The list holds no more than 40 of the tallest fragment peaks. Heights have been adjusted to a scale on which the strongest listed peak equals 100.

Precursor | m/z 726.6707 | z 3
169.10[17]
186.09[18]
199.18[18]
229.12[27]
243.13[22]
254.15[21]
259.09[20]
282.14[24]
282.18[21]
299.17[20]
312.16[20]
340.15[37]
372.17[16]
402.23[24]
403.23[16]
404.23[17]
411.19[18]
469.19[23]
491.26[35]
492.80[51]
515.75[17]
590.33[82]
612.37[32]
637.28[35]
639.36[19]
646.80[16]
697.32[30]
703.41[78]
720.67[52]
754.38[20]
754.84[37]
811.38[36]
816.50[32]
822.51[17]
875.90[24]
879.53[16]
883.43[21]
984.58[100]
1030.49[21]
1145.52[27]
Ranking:
- QGLEELDTFDFEDHVQQK 99%
Calculated mass: 2176.9913 Da | Measured neutral mass: 2176.990 Da
Explained peaks:
y3	403.23
y5	639.36
y6	754.38
y7	883.43
y8	1030.49
y8(2+)	515.75
y9	1145.52
y10(2+)	646.80
y11(2+)	697.32
y12(2+)	754.84
y13(2+)	811.38
y14(2+)	875.90
b2	186.09
b3	299.17
b3-NH3	282.14
b4-NH3	411.19
prec-H2O(3+)	720.67
int LEE	372.17

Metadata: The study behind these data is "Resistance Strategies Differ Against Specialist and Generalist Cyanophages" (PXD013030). Conditions of this sample: organism: Synechococcus; treatment: cyanophage infection. Protease: trypsin. Recorded with HCD fragmentation (instrument: Q Exactive).